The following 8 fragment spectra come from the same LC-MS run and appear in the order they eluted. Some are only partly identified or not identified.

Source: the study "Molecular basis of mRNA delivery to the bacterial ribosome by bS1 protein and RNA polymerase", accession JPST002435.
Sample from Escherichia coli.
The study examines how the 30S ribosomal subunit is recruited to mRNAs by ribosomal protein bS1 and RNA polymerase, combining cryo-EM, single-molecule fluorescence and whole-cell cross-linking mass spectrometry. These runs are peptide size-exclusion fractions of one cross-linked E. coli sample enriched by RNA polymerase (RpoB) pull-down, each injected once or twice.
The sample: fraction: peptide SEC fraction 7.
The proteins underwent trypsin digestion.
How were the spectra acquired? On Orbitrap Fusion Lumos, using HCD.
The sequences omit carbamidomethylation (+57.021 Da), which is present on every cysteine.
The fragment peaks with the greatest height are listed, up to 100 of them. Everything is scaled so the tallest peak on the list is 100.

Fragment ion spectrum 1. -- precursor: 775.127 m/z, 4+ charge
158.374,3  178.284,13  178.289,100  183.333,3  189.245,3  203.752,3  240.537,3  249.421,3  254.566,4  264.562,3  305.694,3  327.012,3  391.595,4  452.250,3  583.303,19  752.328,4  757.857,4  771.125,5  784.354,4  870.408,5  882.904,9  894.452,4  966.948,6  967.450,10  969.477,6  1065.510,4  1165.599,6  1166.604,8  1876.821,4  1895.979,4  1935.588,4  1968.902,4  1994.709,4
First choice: RVGDKDTGPNTGGMGAYSPAPVVTDDVHQR
Reliability: tentative
Explained peaks:
870.41 → y7
969.48 → y8 +V
1165.60 → y10 +PV
583.30 → y10²⁺
757.86 → b16²⁺
882.90 → b18²⁺ +YS
966.95 → b20²⁺ +PA
752.33 → y6-NH3
967.45 → b20²⁺+i
1166.60 → y10+i

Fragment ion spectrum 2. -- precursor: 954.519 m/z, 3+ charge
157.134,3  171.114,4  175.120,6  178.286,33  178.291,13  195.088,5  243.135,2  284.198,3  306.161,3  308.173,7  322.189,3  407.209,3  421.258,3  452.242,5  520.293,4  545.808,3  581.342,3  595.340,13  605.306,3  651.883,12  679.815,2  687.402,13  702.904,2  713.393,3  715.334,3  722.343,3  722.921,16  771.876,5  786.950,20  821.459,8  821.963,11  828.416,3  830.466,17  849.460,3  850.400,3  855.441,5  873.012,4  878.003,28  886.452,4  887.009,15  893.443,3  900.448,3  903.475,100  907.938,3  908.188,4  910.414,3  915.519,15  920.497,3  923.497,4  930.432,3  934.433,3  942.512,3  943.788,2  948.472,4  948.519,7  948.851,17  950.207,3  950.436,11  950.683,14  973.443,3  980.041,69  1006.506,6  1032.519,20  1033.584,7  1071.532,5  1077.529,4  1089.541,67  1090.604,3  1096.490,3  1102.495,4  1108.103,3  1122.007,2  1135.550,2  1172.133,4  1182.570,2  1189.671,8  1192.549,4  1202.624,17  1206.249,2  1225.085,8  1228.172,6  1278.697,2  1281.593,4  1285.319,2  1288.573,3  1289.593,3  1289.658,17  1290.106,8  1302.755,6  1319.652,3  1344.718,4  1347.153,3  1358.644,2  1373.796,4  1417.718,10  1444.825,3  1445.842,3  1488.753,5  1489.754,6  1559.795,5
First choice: GHIINKGEAIGVIAAQSIGEPGTQLTMR
Reliability: confident
Chemical formula: C123H209N37O39S
Bonds covered: 20 of 27
From protein: DNA-directed RNA polymerase subunit beta' (rpoC, P0A8T8)
Position in protein: 906-933
Species: Escherichia coli
Explained peaks:
175.12 → y1 +R
306.16 → y2 +M
407.21 → y3 +T
520.29 → y4 +L
903.48 → y8
452.24 → y8²⁺
1032.52 → y9 +E
1089.54 → y10 +G
1202.62 → y11 +I
1289.66 → y12 +S
1417.72 → y13 +Q
1488.75 → y14 +A
1559.80 → y15 +A
195.09 → b2 +GH
308.17 → b3 +I
421.26 → b4 +I
849.46 → b8
920.50 → b9 +A
1033.58 → b10 +I
1090.60 → b11 +G
545.81 → b11²⁺
1189.67 → b12 +V
595.34 → b12²⁺
1302.76 → b13 +I
651.88 → b13²⁺
1373.80 → b14 +A
687.40 → b14²⁺
1444.83 → b15 +A
722.92 → b15²⁺
786.95 → b16²⁺ +Q
830.47 → b17²⁺ +S
887.01 → b18²⁺ +I
915.52 → b19²⁺ +G
980.04 → b20²⁺ +E
1228.17 → b25²⁺
1278.70 → b26²⁺ +T
886.45 → y8-NH3
1071.53 → y10-H2O
821.46 → b17-H2O²⁺
878.00 → b18-H2O²⁺
948.52 → parent-H2O³⁺
948.85 → parent-NH3³⁺
171.11 → internal IG
284.20 → internal VIA
821.96 → b17-H2O²⁺+i
1489.75 → y14+i

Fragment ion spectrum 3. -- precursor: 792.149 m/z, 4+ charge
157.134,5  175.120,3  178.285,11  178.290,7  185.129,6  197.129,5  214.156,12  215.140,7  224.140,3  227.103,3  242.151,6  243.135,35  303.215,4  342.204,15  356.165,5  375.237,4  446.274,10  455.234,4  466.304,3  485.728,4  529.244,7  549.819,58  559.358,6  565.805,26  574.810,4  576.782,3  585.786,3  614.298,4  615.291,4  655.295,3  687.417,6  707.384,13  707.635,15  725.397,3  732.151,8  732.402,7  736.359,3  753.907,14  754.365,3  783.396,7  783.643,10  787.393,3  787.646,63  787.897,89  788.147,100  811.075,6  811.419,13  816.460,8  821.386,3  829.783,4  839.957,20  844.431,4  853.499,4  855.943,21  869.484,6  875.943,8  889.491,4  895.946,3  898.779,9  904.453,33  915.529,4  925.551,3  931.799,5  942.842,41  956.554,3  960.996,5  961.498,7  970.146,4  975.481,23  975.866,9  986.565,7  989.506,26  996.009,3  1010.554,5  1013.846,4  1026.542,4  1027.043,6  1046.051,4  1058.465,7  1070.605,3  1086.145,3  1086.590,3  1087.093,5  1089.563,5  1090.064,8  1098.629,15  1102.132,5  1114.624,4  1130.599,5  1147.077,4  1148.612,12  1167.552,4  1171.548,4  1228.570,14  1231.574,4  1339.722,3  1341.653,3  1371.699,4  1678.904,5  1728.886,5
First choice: QIMVYTHDSIGLGEDGPTHQAVEQLASLR
Reliability: confident
Chemical formula: C136H217N39O46S
Bonds covered: 23 of 28
From protein: Transketolase 2 (tktB, P33570)
Position in protein: 454-482
Species: Escherichia coli
Explained peaks:
175.12 → y1 +R
375.24 → y3 +SL
446.27 → y4 +A
559.36 → y5 +L
687.42 → y6 +Q
816.46 → y7 +E
915.53 → y8 +V
986.57 → y9 +A
1114.62 → y10 +Q
725.40 → y13²⁺ +PTH
753.91 → y14²⁺ +G
811.42 → y15²⁺ +D
875.94 → y16²⁺ +E
904.45 → y17²⁺ +G
961.00 → y18²⁺ +L
989.51 → y19²⁺ +G
1046.05 → y20²⁺ +I
1089.56 → y21²⁺ +S
1147.08 → y22²⁺ +D
844.43 → y24³⁺ +TH
898.78 → y25³⁺ +Y
931.80 → y26³⁺ +V
975.48 → y27³⁺ +M
242.15 → b2 +QI
895.95 → y17-NH3²⁺
224.14 → b2-H2O
356.17 → b3-NH3
455.23 → b4-NH3
485.73 → b8-H2O²⁺
1058.47 → b9-NH3
529.24 → b9-H2O²⁺
1171.55 → b10-NH3
585.79 → b10-H2O²⁺
1228.57 → b11-NH3
614.30 → b11-H2O²⁺
1341.65 → b12-NH3
821.39 → b15-H2O²⁺
1231.57 → b23-NH3²⁺
214.16 → a2
787.65 → parent-H2O⁴⁺
787.90 → parent-NH3⁴⁺
157.13 → internal LA-CO
185.13 → internal LA
788.15 → parent-NH3⁴⁺+i
961.50 → y18²⁺+i
1090.06 → y21²⁺+i

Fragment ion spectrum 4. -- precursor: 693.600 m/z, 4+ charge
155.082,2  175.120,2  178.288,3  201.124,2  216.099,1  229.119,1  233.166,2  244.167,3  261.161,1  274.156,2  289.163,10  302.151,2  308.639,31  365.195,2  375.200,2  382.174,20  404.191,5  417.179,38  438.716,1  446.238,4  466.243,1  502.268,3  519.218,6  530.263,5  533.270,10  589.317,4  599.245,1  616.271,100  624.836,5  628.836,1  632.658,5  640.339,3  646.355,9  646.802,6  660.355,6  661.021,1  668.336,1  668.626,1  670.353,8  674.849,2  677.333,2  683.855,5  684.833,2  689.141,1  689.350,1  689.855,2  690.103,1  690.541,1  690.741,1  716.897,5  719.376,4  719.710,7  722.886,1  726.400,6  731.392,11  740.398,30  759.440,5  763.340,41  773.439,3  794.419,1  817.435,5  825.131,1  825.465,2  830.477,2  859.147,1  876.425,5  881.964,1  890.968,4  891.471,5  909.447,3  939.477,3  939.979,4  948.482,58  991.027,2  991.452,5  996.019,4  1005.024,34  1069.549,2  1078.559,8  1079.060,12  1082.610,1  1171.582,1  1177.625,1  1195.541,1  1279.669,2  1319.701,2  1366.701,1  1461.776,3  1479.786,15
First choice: GLGHTGGTLDKLESIPGFDIFPDDNR
Reliability: confident
Chemical formula: C122H187N33O41
Bonds covered: 17 of 25
From protein: Thymidine phosphorylase (deoA, Q8XB35)
Position in protein: 116-141
Species: Escherichia coli
Explained peaks:
175.12 → y1 +R
289.16 → y2 +N
404.19 → y3 +D
519.22 → y4 +D
616.27 → y5 +P
308.64 → y5²⁺
763.34 → y6 +F
382.17 → y6²⁺
876.43 → y7 +I
438.72 → y7²⁺
991.45 → y8 +D
1195.54 → y10 +GF
646.80 → y11²⁺ +P
365.20 → b4
466.24 → b5 +T
794.42 → b9
909.45 → b10 +D
1279.67 → b13 +KLE
640.34 → b13²⁺
1366.70 → b14 +S
683.86 → b14²⁺
1479.79 → b15 +I
740.40 → b15²⁺
817.44 → b17²⁺ +PG
890.97 → b18²⁺ +F
948.48 → b19²⁺ +D
632.66 → b19³⁺
1005.02 → b20²⁺ +I
670.35 → b20³⁺
1078.56 → b21²⁺ +F
719.38 → b21³⁺
599.25 → y5-NH3
674.85 → b14-H2O²⁺
1461.78 → b15-H2O
731.39 → b15-H2O²⁺
881.96 → b18-H2O²⁺
939.48 → b19-H2O²⁺
996.02 → b20-H2O²⁺
1069.55 → b21-H2O²⁺
155.08 → internal PG
201.12 → internal SI
216.10 → internal TGG
229.12 → internal LD
233.17 → internal IF-CO
261.16 → internal IF
302.15 → internal PGF
417.18 → internal PGFD
530.26 → internal PGFDI
677.33 → internal PGFDIF
719.71 → b21³⁺+i
891.47 → b18²⁺+i
939.98 → b19-H2O²⁺+i
1079.06 → b21²⁺+i

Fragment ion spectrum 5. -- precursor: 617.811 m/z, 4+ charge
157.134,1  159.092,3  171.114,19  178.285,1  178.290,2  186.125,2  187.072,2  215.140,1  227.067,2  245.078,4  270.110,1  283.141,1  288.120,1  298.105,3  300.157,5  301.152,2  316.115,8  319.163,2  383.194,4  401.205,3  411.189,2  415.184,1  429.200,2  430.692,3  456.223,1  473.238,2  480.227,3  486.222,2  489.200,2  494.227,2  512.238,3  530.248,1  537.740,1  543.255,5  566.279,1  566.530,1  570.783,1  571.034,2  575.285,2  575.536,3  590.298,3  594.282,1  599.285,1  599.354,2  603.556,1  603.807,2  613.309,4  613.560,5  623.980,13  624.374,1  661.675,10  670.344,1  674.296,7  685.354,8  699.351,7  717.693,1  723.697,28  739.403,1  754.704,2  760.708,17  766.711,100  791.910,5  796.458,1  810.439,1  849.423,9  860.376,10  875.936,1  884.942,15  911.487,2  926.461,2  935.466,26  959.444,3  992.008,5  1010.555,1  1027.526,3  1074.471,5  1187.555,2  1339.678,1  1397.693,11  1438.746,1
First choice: GIEDALTADGKPLLDVWMSHGDK
Reliability: confident
Chemical formula: C108H170N28O36S
Bonds covered: 18 of 22
From protein: GMP synthase [glutamine-hydrolyzing] (guaA, P64295)
Position in protein: 124-146
Species: Escherichia coli
Explained peaks:
319.16 → y3 +GDK
456.22 → y4 +H
543.26 → y5 +S
674.30 → y6 +M
860.38 → y7 +W
430.69 → y7²⁺
959.44 → y8 +V
480.23 → y8²⁺
1074.47 → y9 +D
537.74 → y9²⁺
1187.56 → y10 +L
594.28 → y10²⁺
1397.69 → y12 +PL
699.35 → y12²⁺
791.91 → y14²⁺ +GK
849.42 → y15²⁺ +D
884.94 → y16²⁺ +A
590.30 → y16³⁺
935.47 → y17²⁺ +T
623.98 → y17³⁺
992.01 → y18²⁺ +L
661.68 → y18³⁺
1027.53 → y19²⁺ +A
685.35 → y19³⁺
723.70 → y20³⁺ +D
766.71 → y21³⁺ +E
575.29 → y21⁴⁺
603.56 → y22⁴⁺ +I
171.11 → b2 +GI
300.16 → b3 +E
415.18 → b4 +D
486.22 → b5 +A
301.15 → y3-H2O
875.94 → y16-H2O²⁺
926.46 → y17-H2O²⁺
613.31 → parent-H2O⁴⁺
613.56 → parent-NH3⁴⁺
186.13 → internal GK
187.07 → internal DA
215.14 → internal LT
227.07 → internal ED-H2O
245.08 → internal ED
270.11 → internal TAD-H2O
288.12 → internal TAD
298.11 → internal EDA-H2O
316.12 → internal EDA
401.21 → internal DALT
429.20 → internal IEDA
159.09 → W immonium
575.54 → y21⁴⁺+i
603.81 → y22⁴⁺+i

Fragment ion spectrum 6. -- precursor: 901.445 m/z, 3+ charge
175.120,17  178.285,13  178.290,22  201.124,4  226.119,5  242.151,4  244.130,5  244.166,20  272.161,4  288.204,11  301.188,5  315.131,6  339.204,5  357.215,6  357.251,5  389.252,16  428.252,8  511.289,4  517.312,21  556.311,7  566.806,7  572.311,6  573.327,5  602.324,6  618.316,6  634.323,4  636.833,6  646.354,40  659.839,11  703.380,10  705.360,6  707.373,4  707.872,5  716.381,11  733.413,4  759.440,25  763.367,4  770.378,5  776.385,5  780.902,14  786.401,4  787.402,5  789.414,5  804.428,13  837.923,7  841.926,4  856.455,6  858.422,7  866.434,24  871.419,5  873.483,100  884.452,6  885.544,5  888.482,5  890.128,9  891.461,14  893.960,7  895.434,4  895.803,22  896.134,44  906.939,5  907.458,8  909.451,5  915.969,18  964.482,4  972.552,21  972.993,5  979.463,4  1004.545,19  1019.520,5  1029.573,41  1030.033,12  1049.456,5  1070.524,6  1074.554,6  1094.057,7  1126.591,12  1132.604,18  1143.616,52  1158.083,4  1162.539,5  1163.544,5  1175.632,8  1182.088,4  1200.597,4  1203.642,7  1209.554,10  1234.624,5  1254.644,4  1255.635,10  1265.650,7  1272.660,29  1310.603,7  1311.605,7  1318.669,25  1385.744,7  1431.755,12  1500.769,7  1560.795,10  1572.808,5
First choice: SALQYAASVAGLM[Oxidation]ITTECM[Oxidation]VTDLPK
Reliability: fairly confident
Chemical formula: C115H192N28O40S3
Bonds covered: 13 of 24
From protein: Chaperonin GroEL (groEL, P0A6F7)
Position in protein: 502-526
Species: Escherichia coli
Explained peaks:
244.17 → y2 +PK
357.25 → y3 +L
573.33 → y5 +TD
979.46 → y8 +CM[Oxidation]V
1209.55 → y10 +TE
1310.60 → y11 +T
1070.52 → y20²⁺
272.16 → b3 +SAL
634.32 → b6 +QYA
705.36 → b7 +A
891.46 → b9 +SV
1019.52 → b11 +AG
1132.60 → b12 +L
895.43 → parent-H2O³⁺
1311.61 → y11+i

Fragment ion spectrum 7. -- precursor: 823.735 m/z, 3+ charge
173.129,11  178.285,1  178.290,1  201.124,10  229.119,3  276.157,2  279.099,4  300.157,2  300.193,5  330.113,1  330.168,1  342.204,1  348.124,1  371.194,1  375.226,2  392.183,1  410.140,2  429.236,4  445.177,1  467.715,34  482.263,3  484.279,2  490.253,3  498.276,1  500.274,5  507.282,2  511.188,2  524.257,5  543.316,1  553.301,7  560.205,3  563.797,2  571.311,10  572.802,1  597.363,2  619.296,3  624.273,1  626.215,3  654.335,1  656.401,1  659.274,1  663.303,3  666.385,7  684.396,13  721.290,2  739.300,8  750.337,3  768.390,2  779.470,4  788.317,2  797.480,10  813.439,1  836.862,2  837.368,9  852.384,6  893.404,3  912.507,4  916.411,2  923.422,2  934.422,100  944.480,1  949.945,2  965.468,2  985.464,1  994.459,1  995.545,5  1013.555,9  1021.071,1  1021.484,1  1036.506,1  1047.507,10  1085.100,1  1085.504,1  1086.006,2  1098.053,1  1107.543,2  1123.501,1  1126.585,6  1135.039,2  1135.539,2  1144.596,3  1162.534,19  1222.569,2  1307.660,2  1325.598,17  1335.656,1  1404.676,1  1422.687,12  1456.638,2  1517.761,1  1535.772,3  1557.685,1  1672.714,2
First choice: SIVEAALLDTMYDLPSMEDVEK
Reliability: confident
Chemical formula: C107H173N23O39S2
Bonds covered: 19 of 21
From protein: ATP-dependent Clp protease ATP-binding subunit ClpX (clpX, P0A6H3)
Position in protein: 374-395
Species: Escherichia coli
Explained peaks:
276.16 → y2 +EK
375.23 → y3 +V
490.25 → y4 +D
619.30 → y5 +E
750.34 → y6 +M
837.37 → y7 +S
934.42 → y8 +P
467.72 → y8²⁺
1047.51 → y9 +L
524.26 → y9²⁺
1162.53 → y10 +D
1325.60 → y11 +Y
663.30 → y11²⁺
1456.64 → y12 +M
1557.69 → y13 +T
1672.71 → y14 +D
836.86 → y14²⁺
893.40 → y15²⁺ +L
949.95 → y16²⁺ +L
985.46 → y17²⁺ +A
1085.50 → y19²⁺ +EA
1135.04 → y20²⁺ +V
201.12 → b2 +SI
300.19 → b3 +V
429.24 → b4 +E
500.27 → b5 +A
571.31 → b6 +A
684.40 → b7 +L
797.48 → b8 +L
912.51 → b9 +D
1013.56 → b10 +T
1144.60 → b11 +M
1307.66 → b12 +Y
1422.69 → b13 +D
1535.77 → b14 +L
916.41 → y8-H2O
482.26 → b5-H2O
553.30 → b6-H2O
666.39 → b7-H2O
779.47 → b8-H2O
995.55 → b10-H2O
1126.59 → b11-H2O
1404.68 → b13-H2O
1517.76 → b14-H2O
173.13 → a2
543.32 → a6
656.40 → a7
229.12 → internal VE
279.10 → internal YD
300.16 → internal VEA
330.11 → internal DTM-H2O
330.17 → internal LDT
342.20 → internal IVE
348.12 → internal DTM
371.19 → internal VEAA
392.18 → internal YDL
410.14 → internal MYD
445.18 → internal PSME
511.19 → internal DTMY
560.21 → internal PSMED
659.27 → internal PSMEDV
1086.01 → y19²⁺+i
1135.54 → y20²⁺+i

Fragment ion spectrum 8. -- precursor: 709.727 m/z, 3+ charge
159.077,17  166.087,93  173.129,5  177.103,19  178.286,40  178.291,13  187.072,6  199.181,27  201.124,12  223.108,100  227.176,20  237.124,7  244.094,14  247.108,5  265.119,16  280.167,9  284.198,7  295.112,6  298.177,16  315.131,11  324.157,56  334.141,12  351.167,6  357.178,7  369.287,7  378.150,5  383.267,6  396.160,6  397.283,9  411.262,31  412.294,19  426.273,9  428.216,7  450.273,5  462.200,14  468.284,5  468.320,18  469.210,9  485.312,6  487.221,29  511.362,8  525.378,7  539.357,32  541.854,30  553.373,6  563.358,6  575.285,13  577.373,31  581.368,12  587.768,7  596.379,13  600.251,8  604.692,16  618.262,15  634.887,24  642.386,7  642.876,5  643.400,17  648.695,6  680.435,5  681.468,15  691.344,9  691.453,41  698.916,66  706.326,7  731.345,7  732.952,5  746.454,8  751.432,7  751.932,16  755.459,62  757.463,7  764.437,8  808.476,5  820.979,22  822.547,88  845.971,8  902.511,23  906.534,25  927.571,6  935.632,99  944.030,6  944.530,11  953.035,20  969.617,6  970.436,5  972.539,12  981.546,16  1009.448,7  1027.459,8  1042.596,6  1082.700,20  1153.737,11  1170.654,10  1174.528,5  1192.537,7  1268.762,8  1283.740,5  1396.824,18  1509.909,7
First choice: no reliable match